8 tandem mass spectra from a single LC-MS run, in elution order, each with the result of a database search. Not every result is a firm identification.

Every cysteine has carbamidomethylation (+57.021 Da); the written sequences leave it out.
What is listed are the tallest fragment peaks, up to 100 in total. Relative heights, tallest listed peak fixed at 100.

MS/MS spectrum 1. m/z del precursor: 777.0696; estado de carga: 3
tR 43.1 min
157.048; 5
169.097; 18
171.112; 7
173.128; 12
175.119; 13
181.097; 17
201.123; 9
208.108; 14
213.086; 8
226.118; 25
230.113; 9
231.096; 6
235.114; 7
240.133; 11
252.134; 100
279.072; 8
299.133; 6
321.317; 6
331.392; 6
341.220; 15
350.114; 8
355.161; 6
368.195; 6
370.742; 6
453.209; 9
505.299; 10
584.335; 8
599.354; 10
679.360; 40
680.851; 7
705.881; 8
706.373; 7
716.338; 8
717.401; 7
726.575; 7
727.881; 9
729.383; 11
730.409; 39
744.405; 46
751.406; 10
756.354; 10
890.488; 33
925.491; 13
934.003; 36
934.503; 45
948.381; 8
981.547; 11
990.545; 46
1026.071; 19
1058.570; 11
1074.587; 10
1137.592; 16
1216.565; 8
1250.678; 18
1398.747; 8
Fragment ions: 252.134 b3-H3PO4+ | 990.545 y18++ | 744.405 precursor-H3PO4+++ | 934.503 y17++ isotope | 730.409 y7+ | 934.003 y17++ | 890.488 y16++ | 226.118 PQ internal | 1026.071 y19++ | 169.097 PA internal | 181.097 b2-H3PO4+ | 925.491 y17-NH3++ | 981.547 y18-H2O++ | 1074.587 y20++ | 505.299 y5+ | 751.406 b14-H3PO4++ | 230.113 TQ internal | 201.123 y4-NH3++ | 279.072 b2+ | 1398.747 y13+ | 350.114 b3+
Possible sequences: {"T[Phospho]PALSPQRPLTTQQPQSGTLK": 0.90}

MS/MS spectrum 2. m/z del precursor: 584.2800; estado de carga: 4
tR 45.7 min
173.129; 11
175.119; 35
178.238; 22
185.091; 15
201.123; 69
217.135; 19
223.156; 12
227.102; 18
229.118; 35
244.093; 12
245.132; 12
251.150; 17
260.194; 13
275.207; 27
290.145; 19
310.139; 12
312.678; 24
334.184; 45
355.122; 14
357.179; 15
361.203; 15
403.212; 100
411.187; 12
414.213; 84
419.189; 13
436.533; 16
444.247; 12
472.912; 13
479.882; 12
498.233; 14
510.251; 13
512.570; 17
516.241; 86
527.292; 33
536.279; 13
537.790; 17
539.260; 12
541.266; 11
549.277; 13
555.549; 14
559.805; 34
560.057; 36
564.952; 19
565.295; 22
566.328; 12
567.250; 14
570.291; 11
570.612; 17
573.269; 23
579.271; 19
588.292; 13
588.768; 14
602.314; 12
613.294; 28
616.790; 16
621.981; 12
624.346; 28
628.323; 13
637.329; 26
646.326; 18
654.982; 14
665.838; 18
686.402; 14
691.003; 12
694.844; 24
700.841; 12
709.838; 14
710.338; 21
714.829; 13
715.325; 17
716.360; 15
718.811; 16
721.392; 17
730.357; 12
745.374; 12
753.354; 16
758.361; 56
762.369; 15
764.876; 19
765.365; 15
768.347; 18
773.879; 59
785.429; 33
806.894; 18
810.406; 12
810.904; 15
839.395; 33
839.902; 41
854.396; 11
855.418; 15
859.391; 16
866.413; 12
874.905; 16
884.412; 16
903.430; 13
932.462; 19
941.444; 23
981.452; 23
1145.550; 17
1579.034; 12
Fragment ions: 516.241 y4+ | 414.213 b3+ | 758.361 y15-H3PO4++ | 175.119 y1+ | 527.292 b4+ | 613.294 y5+ | 624.346 b5+ | 312.678 b5++ | 710.338 y14-H3PO4++ isotope | 290.145 y2+ | 806.894 y16-H3PO4++ | 721.392 b6+ | 616.790 y12-H3PO4++ | 753.354 y7-H3PO4+ | 855.418 y17-H3PO4++ | 361.203 b6++ | 709.838 y14-H3PO4++ | 498.233 y4-H2O+ | 419.189 y3+ | 444.247 b8-H2O++ | 854.396 y8-H3PO4+
Possible sequences: {"LYHLPPPSVGPHSTAS[Phospho]PPEDR": 0.95}

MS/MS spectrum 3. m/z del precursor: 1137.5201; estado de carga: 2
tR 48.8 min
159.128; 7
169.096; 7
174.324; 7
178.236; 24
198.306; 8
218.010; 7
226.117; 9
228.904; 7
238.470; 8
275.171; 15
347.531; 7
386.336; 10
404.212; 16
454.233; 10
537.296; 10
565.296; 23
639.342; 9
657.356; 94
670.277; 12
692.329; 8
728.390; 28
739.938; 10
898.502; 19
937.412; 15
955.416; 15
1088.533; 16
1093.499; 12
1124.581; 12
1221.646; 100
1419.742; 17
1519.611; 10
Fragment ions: 1221.646 y13+ | 657.356 y7+ | 728.390 y8+ | 565.296 PPEGLA internal | 898.502 y10+ | 1419.742 y15+ | 1088.533 precursor-H3PO4++ | 404.212 y4+ | 955.416 b11-H3PO4+ | 275.171 y3+ | 1124.581 y12+ | 670.277 b8-H2O+ | 639.342 y7-H2O+ | 226.117 APG internal | 169.096 AP internal
Possible sequences: {"SQGGGDSVS[Phospho]PTPPEGLAPGVEAGK": 0.55, "SQGGGDS[Phospho]VSPTPPEGLAPGVEAGK": 0.20, "S[Phospho]QGGGDSVSPTPPEGLAPGVEAGK": 0.10}

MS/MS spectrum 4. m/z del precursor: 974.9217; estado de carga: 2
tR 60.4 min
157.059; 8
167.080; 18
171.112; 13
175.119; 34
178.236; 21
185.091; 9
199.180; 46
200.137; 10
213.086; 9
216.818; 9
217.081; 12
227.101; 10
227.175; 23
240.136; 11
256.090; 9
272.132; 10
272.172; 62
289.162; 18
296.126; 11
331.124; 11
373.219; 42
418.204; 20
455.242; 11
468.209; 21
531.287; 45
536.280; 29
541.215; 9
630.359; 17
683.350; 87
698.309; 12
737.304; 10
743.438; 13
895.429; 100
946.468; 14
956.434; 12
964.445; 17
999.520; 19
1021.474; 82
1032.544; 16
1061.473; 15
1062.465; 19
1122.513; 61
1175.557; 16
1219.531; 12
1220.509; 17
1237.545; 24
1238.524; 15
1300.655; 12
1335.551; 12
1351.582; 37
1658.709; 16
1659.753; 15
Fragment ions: 895.429 y7+ | 683.350 y5+ | 1021.474 y9-H3PO4+ | 272.172 y2+ | 1122.513 y10-H3PO4+ | 199.180 a2+ | 373.219 y3+ | 1351.582 y12-H3PO4+ | 175.119 y1+ | 536.280 y4+ | 1237.545 y11-H3PO4+ | 227.175 b2+ | 964.445 y8-H3PO4+ | 1220.509 y10+ | 171.112 LG internal | 217.081 SE internal | 956.434 b10-H3PO4+ | 331.124 SEN internal | 213.086 PD internal | 185.091 PD-CO internal
Possible sequences: {"LLGSENDTGS[Phospho]PDFYTPR": 0.99}

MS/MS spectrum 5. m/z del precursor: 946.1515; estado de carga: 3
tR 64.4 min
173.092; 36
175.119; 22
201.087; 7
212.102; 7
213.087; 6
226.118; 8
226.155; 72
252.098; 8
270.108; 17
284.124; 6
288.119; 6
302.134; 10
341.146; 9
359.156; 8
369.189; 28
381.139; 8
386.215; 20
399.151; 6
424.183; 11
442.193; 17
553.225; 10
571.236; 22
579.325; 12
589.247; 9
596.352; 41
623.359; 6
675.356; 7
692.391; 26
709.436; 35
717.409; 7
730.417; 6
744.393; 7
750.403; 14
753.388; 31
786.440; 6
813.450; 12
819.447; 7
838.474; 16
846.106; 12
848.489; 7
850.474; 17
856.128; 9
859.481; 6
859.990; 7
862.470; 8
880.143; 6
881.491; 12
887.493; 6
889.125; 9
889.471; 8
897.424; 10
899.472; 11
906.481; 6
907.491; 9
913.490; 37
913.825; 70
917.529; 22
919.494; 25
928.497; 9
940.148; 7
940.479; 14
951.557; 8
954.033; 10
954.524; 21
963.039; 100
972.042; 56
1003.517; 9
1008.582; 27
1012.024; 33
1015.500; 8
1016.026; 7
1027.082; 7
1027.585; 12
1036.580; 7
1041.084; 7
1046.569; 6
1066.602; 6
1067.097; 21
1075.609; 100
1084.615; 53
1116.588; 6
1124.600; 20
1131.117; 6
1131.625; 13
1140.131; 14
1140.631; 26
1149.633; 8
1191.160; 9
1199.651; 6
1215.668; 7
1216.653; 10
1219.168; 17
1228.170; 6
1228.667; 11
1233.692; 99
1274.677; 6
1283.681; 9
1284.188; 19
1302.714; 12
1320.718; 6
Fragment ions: 963.039 y18-H3PO4++ | 1075.609 y20-H3PO4++ | 1233.692 y11+ | 226.155 PK internal | 913.825 precursor-H3PO4+++ isotope | 596.352 y5+ | 913.490 precursor-H3PO4+++ | 173.092 b2+ | 709.436 y6+ | 1012.024 y18++ | 753.388 b15-H3PO4++ | 369.189 y3-NH3+ | 1008.582 y9+ | 1140.631 y21-H3PO4++ isotope | 571.236 b6-H2O+ | 175.119 y1+ | 1124.600 y20++ | 386.215 y3+ | 1284.188 y24-H3PO4++ isotope | 442.193 b5-H2O+ | 1219.168 y23-H3PO4++ | 270.108 EGT-H2O internal | 838.474 y7+ | 940.479 precursor-NH3+++ | 1140.131 y21-H3PO4++ | 1027.585 y19-H3PO4++ isotope | 1302.714 y12-H3PO4+ | 579.325 y5-NH3+ | 899.472 y16++ | 302.134 b3+ | 1003.517 y18-NH3++ | 1283.681 y24-H3PO4++ | 589.247 b6+ | 341.146 b4-H2O+ | 951.557 y8+ | 226.118 PQ internal | 359.156 b4+ | 940.148 precursor-H2O+++ | 212.102 PN internal | 201.087 AE internal | 1027.082 y19-H3PO4++ | 284.124 b3-H2O+ | 288.119 EGT internal | 623.359 PQGAIR internal
Possible sequences: {"TAEGTEPKPQGAIRS[Phospho]PQGLELPLPNR": 0.99}

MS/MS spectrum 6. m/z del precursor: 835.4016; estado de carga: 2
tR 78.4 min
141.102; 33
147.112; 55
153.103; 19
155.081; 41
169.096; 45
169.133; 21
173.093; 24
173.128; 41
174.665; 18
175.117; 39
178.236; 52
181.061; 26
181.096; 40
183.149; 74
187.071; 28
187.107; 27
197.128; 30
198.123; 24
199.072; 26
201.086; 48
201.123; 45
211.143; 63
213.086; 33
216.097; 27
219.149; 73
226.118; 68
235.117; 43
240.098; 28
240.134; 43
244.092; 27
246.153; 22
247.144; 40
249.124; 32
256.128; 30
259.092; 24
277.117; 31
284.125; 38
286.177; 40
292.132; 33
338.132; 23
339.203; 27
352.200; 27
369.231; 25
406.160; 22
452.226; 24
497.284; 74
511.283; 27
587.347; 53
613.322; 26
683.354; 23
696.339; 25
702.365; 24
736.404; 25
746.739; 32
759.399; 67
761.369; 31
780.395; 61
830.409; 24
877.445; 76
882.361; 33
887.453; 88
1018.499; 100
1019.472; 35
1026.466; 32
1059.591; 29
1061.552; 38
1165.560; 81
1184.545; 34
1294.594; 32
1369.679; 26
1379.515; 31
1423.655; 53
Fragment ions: 1018.499 y9+ | 887.453 y8+ | 1165.560 y10+ | 219.149 a2+ | 759.399 y7+ | 1423.655 y12+ | 587.347 y5+ | 247.144 b2+ | 175.117 y1+ | 1294.594 y11+ | 244.092 GDA internal | 702.365 y6+ | 406.160 FEE internal
Possible sequences: {"VFEEFMQGDAEVLR": 0.99}

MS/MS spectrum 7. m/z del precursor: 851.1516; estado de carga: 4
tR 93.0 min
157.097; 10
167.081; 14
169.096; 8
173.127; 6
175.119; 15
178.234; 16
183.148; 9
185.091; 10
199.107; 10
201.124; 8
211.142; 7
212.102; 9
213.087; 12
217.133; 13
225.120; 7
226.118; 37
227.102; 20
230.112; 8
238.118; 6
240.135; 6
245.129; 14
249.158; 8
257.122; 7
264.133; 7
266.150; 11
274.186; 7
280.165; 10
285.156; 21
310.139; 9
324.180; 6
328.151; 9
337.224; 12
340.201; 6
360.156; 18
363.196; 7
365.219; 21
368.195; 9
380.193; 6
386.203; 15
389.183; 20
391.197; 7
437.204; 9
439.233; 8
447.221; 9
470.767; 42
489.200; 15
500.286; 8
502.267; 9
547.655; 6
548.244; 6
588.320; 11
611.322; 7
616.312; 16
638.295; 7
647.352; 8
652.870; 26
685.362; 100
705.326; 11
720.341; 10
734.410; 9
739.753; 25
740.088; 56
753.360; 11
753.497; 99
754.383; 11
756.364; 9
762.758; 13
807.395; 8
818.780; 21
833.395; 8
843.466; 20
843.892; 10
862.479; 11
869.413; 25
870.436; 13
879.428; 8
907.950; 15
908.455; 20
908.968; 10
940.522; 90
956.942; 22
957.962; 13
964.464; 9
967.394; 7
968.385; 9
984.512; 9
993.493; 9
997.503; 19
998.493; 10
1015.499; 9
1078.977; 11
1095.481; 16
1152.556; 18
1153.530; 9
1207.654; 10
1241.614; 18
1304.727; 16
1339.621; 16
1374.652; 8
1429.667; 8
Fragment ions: 685.362 y6+ | 869.413 y8-H3PO4+ | 956.942 y16++ | 285.156 b3+ | 908.455 y16-H3PO4++ isotope | 389.183 PQY internal | 997.503 y9-H3PO4+ | 1241.614 y11-H3PO4+ | 360.156 PFD internal | 1095.481 y9+ | 1339.621 y11+ | 616.312 PQYLN internal | 386.203 b4+ | 907.950 y16-H3PO4++ | 489.200 PFDE internal | 175.119 y1+ | 870.436 b8-NH3+ | 754.383 y7-H3PO4+ | 705.326 PETFVM internal | 588.320 y5+ | 1078.977 y18++ | 157.097 b2+ | 843.892 y14++ | 310.139 PET-H2O internal | 328.151 PET internal | 756.364 b7-H2O+ | 502.267 PQYL internal | 368.195 b4-H2O+ | 363.196 y3+ | 967.394 y8+ | 611.322 b6+ | 391.197 YLN internal | 638.295 y16+++ | 548.244 y9++
Possible sequences: {"GVQTPQYLNPFDEPETFVMIKDS[Phospho]PPQSTR": 0.99}

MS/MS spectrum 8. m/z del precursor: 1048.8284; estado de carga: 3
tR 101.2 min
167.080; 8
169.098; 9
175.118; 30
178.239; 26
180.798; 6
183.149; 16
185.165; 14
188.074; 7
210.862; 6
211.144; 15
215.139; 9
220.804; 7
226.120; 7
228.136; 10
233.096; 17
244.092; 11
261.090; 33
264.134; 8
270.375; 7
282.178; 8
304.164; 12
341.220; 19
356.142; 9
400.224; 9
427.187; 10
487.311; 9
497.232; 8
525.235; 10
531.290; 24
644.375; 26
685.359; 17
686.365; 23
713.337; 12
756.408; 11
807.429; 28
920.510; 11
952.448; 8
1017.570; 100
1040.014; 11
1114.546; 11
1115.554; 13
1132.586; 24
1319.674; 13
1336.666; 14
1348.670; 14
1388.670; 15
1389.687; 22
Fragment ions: 1017.570 y8+ | 261.090 b2+ | 175.118 y1+ | 807.429 y6+ | 644.375 y5+ | 1132.586 y9+ | 531.290 y4+ | 341.220 NIL internal | 233.096 a2+ | 183.149 PL-CO internal | 211.144 PL internal | 1115.554 y9-NH3+ | 304.164 y2+ | 244.092 EN internal | 920.510 y7+ | 228.136 NI internal | 400.224 y3-NH3+
Possible sequences: {"MELENILGHLS[Phospho]VLS[Phospho]TSQDPLYINIER": 0.25, "MELENILGHLS[Phospho]VLSTS[Phospho]QDPLYINIER": 0.20, "MELENILGHLSVLS[Phospho]TS[Phospho]QDPLYINIER": 0.15, "MELENILGHLS[Phospho]VLST[Phospho]SQDPLYINIER": 0.15}

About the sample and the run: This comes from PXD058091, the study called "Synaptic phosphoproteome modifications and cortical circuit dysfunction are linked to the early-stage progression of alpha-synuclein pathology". Source organism: Mus musculus. Conditions of this sample: strain: C57; material: sensorimotor cortex homogenate; treatment: alpha-synuclein preformed fibrils; time: 3 months post-injection; extract: phosphopeptide enrichment (PolyMAC). Peptides were generated by digestion with trypsin. Instrument: Orbitrap Fusion Lumos; fragmentation: HCD.